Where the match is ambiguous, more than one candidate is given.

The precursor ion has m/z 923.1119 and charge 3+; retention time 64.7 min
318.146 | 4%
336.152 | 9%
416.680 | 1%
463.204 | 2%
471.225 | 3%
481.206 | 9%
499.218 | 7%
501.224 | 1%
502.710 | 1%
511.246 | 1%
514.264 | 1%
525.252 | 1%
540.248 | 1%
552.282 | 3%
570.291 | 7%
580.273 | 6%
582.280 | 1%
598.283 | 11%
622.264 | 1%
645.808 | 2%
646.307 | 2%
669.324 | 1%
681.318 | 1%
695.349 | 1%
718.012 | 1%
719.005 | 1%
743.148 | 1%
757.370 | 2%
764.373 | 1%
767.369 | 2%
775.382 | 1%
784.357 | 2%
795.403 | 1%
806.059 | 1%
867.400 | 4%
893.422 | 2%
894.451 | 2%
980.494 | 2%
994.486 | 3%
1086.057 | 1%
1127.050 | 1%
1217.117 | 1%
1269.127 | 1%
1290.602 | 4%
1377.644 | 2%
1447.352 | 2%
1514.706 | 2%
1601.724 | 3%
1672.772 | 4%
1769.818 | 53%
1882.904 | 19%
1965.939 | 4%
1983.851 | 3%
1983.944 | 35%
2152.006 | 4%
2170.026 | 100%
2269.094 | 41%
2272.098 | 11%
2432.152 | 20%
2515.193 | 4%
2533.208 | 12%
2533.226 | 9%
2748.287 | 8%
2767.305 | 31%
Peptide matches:
1. SFTYVWTLPASHSPGKDETNC[Carbamidomethyl]LTR (prob. 99%)
Modifications: carbamidomethylation on C21; Chemical formula: C122H183N33O39S; Calculated monoisotopic mass: 2766.3072 Da; Precursor error: +2.4 ppm; Backbone bonds with an ion: 14 of 23; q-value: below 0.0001; Measured neutral mass: 2766.314 Da
Ion assignments: y6 (764.373), y7 (893.422), y11 (1290.602), y11++ (645.808), y12 (1377.644), y13 (1514.706), y14 (1601.724), y15 (1672.772), y16 (1769.818), y17 (1882.904), y18 (1983.944), y19 (2170.026), y20 (2269.094), y21 (2432.152), y22 (2533.208), b3 (336.152), b4 (499.218), b5 (598.283), b6 (784.357), y5-NH3 (646.307), y18-H2O (1965.939), y19-H2O (2152.006), y22-H2O (2515.193), b3-H2O (318.146), b4-H2O (481.206), b5-H2O (580.273), b7-H2O (867.400), b8-H2O (980.494), a4 (471.225), a5 (570.291), prec (2767.305)

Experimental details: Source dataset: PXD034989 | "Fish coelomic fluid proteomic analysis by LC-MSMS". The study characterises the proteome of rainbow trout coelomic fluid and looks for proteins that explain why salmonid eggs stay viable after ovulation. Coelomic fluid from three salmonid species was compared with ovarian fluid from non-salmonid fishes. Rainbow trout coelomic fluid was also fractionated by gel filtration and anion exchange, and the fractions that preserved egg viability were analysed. Digestion: trypsin. These spectra were measured on timsTOF Pro.